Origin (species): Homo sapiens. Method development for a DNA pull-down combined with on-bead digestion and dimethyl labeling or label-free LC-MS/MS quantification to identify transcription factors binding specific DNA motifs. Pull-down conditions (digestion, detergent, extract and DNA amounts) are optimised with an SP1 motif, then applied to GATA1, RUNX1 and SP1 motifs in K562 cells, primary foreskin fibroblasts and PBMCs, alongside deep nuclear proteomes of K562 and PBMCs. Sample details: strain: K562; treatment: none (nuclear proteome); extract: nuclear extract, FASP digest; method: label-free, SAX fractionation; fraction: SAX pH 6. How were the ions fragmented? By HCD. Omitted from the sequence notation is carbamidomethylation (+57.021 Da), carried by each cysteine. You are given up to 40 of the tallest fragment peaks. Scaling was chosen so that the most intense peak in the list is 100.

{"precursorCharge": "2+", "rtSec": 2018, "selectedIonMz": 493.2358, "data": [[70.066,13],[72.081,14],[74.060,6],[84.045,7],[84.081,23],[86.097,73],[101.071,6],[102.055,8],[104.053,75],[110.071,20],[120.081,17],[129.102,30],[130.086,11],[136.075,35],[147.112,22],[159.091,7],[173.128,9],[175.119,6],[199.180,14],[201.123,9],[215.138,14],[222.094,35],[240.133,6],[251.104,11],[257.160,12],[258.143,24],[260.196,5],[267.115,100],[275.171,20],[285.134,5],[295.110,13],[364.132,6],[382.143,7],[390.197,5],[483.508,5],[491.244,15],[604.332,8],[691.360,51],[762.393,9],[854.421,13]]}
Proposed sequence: MYSLTDQK (prob. 99%)
PTMs: none; Chemical formula: C42H68N10O15S; Mass error: -1.6 ppm; Intensity explained: 79%; Protein's organism: Homo sapiens
Interpreted peaks:
147.11: y1
275.17: y2
390.20: y3
491.24: y4
604.33: y5
691.36: y6
854.42: y7
295.11: b2
382.14: b3
129.10: y1-H2O
130.09: y1-NH3
257.16: y2-H2O
258.14: y2-NH3
364.13: b3-H2O
267.12: a2
173.13: int(SL-CO)
201.12: int(SL)
215.14: int(LT)
251.10: int(YS)
74.06: imm. T
84.05: imm. Q-NH3
84.08: imm. K-NH3
86.10: imm. L/I
101.07: imm. Q
104.05: imm. M
136.08: imm. Y